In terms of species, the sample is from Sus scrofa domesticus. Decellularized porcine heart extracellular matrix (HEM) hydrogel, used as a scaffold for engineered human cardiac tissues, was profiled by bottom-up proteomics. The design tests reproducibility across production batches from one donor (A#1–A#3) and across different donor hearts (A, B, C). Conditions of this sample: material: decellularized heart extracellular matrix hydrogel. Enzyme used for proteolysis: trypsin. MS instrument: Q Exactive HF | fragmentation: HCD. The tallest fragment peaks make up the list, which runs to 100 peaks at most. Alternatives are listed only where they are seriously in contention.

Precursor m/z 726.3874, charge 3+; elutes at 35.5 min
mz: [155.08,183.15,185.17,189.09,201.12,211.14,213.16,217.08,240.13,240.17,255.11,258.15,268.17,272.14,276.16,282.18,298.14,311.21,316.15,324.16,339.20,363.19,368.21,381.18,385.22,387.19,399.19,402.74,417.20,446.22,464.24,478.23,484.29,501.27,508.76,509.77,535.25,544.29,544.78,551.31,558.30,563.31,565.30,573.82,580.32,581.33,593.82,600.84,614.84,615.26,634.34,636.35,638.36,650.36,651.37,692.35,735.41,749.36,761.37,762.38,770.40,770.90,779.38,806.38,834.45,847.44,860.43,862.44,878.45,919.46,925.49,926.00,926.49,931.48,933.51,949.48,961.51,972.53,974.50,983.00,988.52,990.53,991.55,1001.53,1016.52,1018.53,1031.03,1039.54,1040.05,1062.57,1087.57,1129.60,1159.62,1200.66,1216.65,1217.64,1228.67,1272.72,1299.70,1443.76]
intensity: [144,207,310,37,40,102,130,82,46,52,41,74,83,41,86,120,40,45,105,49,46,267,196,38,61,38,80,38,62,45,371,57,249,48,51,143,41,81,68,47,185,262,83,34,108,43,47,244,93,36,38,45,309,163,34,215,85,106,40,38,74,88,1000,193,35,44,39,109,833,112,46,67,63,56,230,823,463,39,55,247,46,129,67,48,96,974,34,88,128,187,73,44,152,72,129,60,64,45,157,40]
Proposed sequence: VLDRPGPPEGPLAVSEVTSEK (high)
Calculated mass: 2176.1376 Da
Stretches of unproven order: P5-G6, P8-E9, E20-K21
Fragment ions: 155.08 = int(PG), 183.15 = int(PL-CO), 185.17 = a(2), 189.09 = int(TS), 201.12 = int(VT), 211.14 = int(PL), 213.16 = b(2), 217.08 = int(SE), 258.15 = y(2)-H2O, 268.17 = int(GPL), 272.14 = int(DR), 276.16 = y(2), 282.18 = int(PLA), 298.14 = int(VSE-H2O), 316.15 = int(VSE), 324.16 = int(PPE), 339.20 = int(GPLA), 363.19 = y(3), 368.21 = b(7)(2+), 381.18 = int(GPPE), 385.22 = int(LDR), 387.19 = int(AVSE), 417.20 = int(SEVT), 446.22 = y(4)-H2O, 464.24 = y(4), 478.23 = int(PGPPE), 484.29 = b(4), 509.77 = b(10)(2+), 535.25 = int(PGPPEG), 558.30 = b(11)(2+), 563.31 = y(5), 580.32 = y(11)(2+), 614.84 = b(12)(2+), 638.36 = b(6), 650.36 = b(13)(2+), 692.35 = y(6), 735.41 = b(7), 761.37 = y(7)-H2O, 770.40 = y(15)(2+), 770.90 = y(15)(2+)+i, 779.38 = y(7), 847.44 = y(17)(2+), 860.43 = y(8)-H2O, 878.45 = y(8), 925.49 = y(18)(2+), 931.48 = y(9)-H2O, 933.51 = a(9), 949.48 = y(9), 961.51 = b(9), 983.00 = y(19)(2+), 990.53 = a(10), 1018.53 = b(10), 1031.03 = y(20)-NH3(2+), 1039.54 = y(20)(2+), 1040.05 = y(20)(2+)+i, 1062.57 = y(10), 1159.62 = y(11), 1216.65 = y(12), 1228.67 = b(12), 1299.70 = b(13)